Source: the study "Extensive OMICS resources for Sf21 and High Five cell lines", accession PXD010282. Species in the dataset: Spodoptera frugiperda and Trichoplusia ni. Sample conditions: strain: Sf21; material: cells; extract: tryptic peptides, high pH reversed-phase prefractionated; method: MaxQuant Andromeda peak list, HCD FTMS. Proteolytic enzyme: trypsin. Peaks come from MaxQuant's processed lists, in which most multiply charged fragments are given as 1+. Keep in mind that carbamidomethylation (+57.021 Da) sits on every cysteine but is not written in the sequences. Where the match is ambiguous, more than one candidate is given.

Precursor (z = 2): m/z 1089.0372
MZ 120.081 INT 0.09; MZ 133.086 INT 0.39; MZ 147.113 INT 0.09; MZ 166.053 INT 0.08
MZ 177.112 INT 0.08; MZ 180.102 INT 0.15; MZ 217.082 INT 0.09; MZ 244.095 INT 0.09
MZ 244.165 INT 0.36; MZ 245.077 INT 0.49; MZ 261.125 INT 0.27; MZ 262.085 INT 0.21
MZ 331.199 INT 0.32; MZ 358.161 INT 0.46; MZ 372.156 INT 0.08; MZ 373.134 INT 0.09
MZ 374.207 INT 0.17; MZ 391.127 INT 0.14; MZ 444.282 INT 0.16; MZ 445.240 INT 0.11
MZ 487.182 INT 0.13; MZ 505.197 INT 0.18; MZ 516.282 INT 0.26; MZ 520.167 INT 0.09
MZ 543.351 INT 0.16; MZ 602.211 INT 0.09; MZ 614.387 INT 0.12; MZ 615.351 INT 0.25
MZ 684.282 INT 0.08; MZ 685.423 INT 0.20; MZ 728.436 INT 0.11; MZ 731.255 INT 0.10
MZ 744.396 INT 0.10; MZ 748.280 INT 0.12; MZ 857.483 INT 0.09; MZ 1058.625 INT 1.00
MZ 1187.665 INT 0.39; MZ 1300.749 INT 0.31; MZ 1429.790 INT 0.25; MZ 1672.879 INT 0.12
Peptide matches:
1. DELM(+15.99)NEELEPYIAAVLSPK, 99%
Modified residues: oxidation on M4
Theoretical neutral mass: 2176.0610 Da
Explained intensity: 84%
Bonds covered: 14 of 18
Neutral mass: 2176.060 Da
Residues whose order the peaks leave open: D1-E2, N5-E6, P10-I12
Explained peaks: {"147.113": "y1", "244.165": "y2", "331.199": "y3", "444.282": "y4", "543.351": "y5", "614.387": "y6", "685.423": "y7", "1058.625": "y10", "1187.665": "y11", "1300.749": "y12", "1429.790": "y13", "1672.879": "y15", "245.077": "b2", "358.161": "b3", "505.197": "b4", "748.280": "b6", "487.182": "b4-H2O", "602.211": "b5-NH3", "684.282": "b6-CH4SO", "731.255": "b6-NH3", "217.082": "a2", "244.095": "NE internal", "261.125": "LM(+15.99) internal", "262.085": "M(+15.99)N internal", "373.134": "NEE internal", "374.207": "PYI internal", "391.127": "M(+15.99)NE internal", "516.282": "PYIAA internal", "520.167": "M(+15.99)NEE internal", "615.351": "PYIAAV internal"}